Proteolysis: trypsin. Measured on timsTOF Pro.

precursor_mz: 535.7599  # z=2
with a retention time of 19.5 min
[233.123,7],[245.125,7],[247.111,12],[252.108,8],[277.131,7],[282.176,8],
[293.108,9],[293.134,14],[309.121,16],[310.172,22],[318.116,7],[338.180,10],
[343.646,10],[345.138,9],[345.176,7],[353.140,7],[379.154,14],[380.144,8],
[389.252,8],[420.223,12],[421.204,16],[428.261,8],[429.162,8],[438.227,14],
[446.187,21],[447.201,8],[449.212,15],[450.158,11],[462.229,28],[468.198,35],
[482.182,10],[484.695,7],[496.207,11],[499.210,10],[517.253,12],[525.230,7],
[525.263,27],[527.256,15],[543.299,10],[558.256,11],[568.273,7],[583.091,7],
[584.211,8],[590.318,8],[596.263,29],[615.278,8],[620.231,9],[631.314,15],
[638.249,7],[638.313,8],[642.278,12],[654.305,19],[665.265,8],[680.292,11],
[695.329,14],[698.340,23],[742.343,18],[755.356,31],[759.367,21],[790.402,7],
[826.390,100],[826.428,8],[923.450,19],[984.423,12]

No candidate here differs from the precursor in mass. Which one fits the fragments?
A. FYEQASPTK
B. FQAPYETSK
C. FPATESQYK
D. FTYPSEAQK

The answer is FPATESQYK, option C. The b and y ion matches total 2 for A, 2 for B, 9 for C and 3 for D.

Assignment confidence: 99%
Fragment ions:
* 310.172 = y2
* 438.227 = y3
* 525.263 = y4
* 654.305 = y5
* 755.356 = y6
* 826.390 = y7
* 923.450 = y8
* 462.229 = y8(2+)
* 245.125 = b2
* 420.223 = y3-H2O
* 421.204 = y3-NH3
* 615.278 = b6-H2O
* 527.256 = parent-NH3(2+)
* 345.138 = internal ESQ
* 446.187 = internal TESQ